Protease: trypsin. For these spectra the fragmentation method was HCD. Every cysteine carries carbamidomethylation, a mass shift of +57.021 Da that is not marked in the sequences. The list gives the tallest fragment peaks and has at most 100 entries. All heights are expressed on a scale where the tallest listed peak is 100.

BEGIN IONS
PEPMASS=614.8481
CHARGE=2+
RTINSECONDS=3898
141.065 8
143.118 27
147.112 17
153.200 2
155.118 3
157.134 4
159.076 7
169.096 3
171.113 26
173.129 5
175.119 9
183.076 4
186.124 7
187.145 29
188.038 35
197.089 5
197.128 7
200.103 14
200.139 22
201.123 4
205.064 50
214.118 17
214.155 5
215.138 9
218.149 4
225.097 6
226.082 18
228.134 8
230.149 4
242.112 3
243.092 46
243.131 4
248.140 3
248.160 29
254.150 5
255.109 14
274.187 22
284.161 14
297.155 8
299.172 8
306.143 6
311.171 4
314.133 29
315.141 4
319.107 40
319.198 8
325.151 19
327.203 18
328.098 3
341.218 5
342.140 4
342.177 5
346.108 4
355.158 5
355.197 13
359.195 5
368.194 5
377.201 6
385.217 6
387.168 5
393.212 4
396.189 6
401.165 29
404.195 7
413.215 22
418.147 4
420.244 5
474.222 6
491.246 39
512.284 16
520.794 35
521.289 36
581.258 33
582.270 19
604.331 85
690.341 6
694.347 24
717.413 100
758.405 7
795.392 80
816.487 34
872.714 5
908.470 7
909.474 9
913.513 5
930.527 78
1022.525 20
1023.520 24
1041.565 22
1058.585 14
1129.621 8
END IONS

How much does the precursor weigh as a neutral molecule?
Multiplying (m/z − 1.00728) by 2 gives a neutral mass of 1227.682 Da.

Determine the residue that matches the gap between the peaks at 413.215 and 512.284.
Peak-to-peak difference 99.069; matches valine (V), residue mass 99.068.

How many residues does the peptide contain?
Its length is 11 residues.

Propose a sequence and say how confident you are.
VAQNVILNETK
Certainty: 99%
Other candidates: none

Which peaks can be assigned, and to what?
143.12  a2+
147.11  y1+
171.11  b2+
186.12  int. NV-CO
200.10  int. AQ
200.14  int. LN-CO
214.12  int. NV
228.13  int. LN
230.15  y2-H2O+
248.16  y2+
299.17  b3+
327.20  int. NVI
341.22  int. ILN
342.18  int. QNV
359.20  y3-H2O+
377.20  y3+
385.22  a4+
396.19  b4-NH3+
413.22  b4+
474.22  y4-NH3+
491.25  y4+
512.28  b5+
520.79  y9-H2O++
604.33  y5+
717.41  y6+
816.49  y7+
930.53  y8+
1041.57  y9-NH3+
1058.59  y9+
1129.62  y10+